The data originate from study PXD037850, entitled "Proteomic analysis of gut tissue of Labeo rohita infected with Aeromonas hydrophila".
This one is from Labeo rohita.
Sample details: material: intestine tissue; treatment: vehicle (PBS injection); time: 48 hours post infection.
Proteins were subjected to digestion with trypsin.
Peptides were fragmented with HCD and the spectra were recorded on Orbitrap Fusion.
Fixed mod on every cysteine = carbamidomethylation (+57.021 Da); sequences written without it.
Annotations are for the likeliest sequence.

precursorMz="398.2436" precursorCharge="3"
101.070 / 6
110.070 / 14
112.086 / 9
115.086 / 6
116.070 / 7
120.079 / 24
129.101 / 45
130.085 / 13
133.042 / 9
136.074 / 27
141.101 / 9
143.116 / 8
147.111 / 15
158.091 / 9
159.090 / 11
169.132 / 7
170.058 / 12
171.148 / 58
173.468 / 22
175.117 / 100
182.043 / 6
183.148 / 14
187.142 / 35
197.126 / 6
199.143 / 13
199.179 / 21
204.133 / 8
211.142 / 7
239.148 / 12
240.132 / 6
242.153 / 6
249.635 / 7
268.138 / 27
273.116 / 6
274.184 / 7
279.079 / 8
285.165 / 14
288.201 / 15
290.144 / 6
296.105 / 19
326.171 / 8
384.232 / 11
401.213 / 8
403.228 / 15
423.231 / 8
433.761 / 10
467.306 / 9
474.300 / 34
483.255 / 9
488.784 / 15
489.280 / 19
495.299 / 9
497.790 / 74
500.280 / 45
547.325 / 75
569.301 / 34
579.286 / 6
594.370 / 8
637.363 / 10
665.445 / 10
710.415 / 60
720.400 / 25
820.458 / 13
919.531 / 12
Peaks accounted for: 175.117: y1, 290.144: y2, 403.228: y3, 500.280: y4, 710.415: y6, 433.761: y7^2, 497.790: y8^2, 547.325: y9^2, 199.143: b2, 242.153: b4^2, 158.091: y1-17, 273.116: y2-17, 483.255: y4-17, 488.784: y8-18^2, 489.280: y8-17^2, 171.148: a2, 183.148: int(PL-28), 211.142: int(PL), 285.165: int(QR), 326.171: int(PLD), 384.232: int(VQR), 495.299: int(QRPL), 101.070: imm Q, 112.086: imm R-17
Leading candidate: VVQRPLPLDR
Probability correct: 99%
Could also be: none close
Modifications: none
Formula: C53H93N17O14
Monoisotopic mass: 1191.7088 Da
Precursor mass error: +0.2 ppm
Cleavages seen: 8 of 9
Precursor neutral mass: 1191.709 Da